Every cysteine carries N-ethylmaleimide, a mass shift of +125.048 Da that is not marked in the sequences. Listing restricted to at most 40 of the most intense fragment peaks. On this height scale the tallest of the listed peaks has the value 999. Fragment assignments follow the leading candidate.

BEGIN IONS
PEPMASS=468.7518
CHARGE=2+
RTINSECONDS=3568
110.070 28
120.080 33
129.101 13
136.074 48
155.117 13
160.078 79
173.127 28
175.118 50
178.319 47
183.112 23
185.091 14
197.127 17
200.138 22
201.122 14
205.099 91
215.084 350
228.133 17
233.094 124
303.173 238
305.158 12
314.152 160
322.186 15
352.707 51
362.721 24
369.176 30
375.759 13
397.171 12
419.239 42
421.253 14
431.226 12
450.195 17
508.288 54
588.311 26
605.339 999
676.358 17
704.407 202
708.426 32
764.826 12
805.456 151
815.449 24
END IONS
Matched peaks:
120.080 → imm(F)
173.127 → internal TV-CO
175.118 → y1
183.112 → internal TV-H2O
185.091 → internal PS
197.127 → internal VP
201.122 → internal TV
205.099 → a2
215.084 → b2-H2O
233.094 → b2
303.173 → y5^2
305.158 → y2-NH3
314.152 → b3-H2O
322.186 → y2
352.707 → y6^2
421.253 → y3
431.226 → internal PSVF
508.288 → y4
588.311 → y5-NH3
605.339 → y5
704.407 → y6
805.456 → y7
Top hit: MTVPSVFR, near certain
Modifications: none; Calculated monoisotopic mass: 935.4899 Da; Observed mass: 935.489 Da

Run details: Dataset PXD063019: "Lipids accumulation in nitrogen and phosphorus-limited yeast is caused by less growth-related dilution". The study's record names Yarrowia lipolytica and Rhodotorula toruloides. The sample: strain: IFO0880; material: cells; method: label-free data-dependent acquisition, Orbitrap Fusion Lumos. Digestion protease: trypsin. Frag. method: HCD.